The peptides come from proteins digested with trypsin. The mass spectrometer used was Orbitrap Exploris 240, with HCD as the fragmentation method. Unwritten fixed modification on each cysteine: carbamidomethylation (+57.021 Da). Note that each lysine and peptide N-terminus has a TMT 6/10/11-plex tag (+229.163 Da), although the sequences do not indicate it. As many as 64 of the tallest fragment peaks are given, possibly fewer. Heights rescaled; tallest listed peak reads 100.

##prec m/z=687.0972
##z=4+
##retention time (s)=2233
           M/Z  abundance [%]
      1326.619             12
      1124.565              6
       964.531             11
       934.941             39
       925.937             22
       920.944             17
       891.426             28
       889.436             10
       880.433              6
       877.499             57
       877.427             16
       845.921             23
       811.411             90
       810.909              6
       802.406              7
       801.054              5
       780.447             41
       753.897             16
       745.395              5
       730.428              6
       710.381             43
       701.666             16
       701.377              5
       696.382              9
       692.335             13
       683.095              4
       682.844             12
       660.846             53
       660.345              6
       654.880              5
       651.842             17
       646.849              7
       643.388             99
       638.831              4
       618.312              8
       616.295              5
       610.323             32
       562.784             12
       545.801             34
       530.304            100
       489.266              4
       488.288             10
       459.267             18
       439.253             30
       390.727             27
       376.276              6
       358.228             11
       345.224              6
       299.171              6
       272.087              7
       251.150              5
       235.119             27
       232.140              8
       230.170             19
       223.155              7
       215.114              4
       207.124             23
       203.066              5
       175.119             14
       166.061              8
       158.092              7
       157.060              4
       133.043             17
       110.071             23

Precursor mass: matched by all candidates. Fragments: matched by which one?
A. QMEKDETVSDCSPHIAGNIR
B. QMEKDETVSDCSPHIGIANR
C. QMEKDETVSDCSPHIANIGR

Option: C; peptide: QMEKDETVSDCSPHIANIGR.

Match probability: 99%
Peaks accounted for: y5 at 530.304, y6 at 643.388, b10++ at 811.411, y8 at 877.499, b7++ at 660.846, b8++ at 710.381, y7 at 780.447, b12++ at 934.941, b5++ at 545.801, b6++ at 610.323, y8++ at 439.253, b11++ at 891.426, internal PH at 235.119, y7++ at 390.727, internal PH-CO at 207.124, imm(H) at 110.071, b12-H2O++ at 925.937, cleaved tag at 230.170, y4 at 459.267, imm(C(cam)) at 133.043, b7-H2O++ at 651.842, b14+++ at 701.666, b9++ at 753.897, y1 at 175.119, y10++ at 562.784, y12 at 1326.619, prec-NH3++++ at 682.844, y9 at 964.531, b1 at 358.228, b4++ at 488.288, y2 at 232.140, b3 at 618.312, internal HI-CO at 223.155, b10-H2O++ at 802.406, y1-NH3 at 158.092, y10 at 1124.565, y3 at 345.224, internal IAN at 299.171, b17+++ at 801.054, b8-H2O++ at 701.377, internal SD at 203.066, internal HI at 251.150, b2 at 489.266, y2-NH3 at 215.114, prec-NH3++++ isotope at 683.095